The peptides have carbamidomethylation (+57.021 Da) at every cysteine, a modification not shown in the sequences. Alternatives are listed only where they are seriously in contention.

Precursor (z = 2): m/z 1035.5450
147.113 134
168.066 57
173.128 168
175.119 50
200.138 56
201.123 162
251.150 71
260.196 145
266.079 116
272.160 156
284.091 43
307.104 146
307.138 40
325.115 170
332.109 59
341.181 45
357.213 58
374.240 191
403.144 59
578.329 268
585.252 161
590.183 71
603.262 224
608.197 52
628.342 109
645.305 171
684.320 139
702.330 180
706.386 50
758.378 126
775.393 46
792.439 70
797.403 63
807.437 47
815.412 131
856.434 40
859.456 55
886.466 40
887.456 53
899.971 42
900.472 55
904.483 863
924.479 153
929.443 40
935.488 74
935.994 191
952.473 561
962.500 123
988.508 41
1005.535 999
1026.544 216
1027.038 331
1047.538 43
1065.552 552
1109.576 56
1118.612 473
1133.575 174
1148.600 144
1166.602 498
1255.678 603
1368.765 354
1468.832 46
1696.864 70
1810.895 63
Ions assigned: y_1 (147.11) | a_2 (173.13) | b_2 (201.12) | LH internal (251.15) | y_2 (260.20) | b_3 (272.16) | SED internal (332.11) | b_4-H2O (341.18) | y_3-NH3 (357.21) | y_3 (374.24) | ASED internal (403.14) | y_5 (578.33) | b_6-H2O (585.25) | b_6 (603.26) | y_11(2+) (628.34) | b_7-H2O (684.32) | b_7 (702.33) | y_6 (706.39) | b_15(2+) (775.39) | b_8-H2O (797.40) | y_7 (807.44) | b_8 (815.41) | y_8-NH3 (887.46) | y_16(2+) (899.97) | y_16(2+) isotope (900.47) | y_8 (904.48) | a_9 (924.48) | y_17(2+) (935.49) | b_9 (952.47) | b_18(2+) (962.50) | y_9-NH3 (988.51) | y_9 (1005.54) | parent-H2O(2+) (1026.54) | parent-NH3(2+) (1027.04) | b_10-H2O (1047.54) | b_10 (1065.55) | y_10 (1118.61) | b_11-H2O (1148.60) | b_11 (1166.60) | y_11 (1255.68) | y_12 (1368.77) | b_16 (1696.86) | b_17 (1810.90)
Peptide call: SLASEDVLHITPTQGFNIK
Posterior probability: 0.99
Formula: C92H148N24O30
Precursor mass error: -1.9 ppm
Intensity explained: 83%
Cleavages seen: 15 of 18
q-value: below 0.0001
Species: Nematostella vectensis

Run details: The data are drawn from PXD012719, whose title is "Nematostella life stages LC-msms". This sample is of Nematostella vectensis origin. Digest: trypsin. MS/MS on Q Exactive, fragmentation by HCD.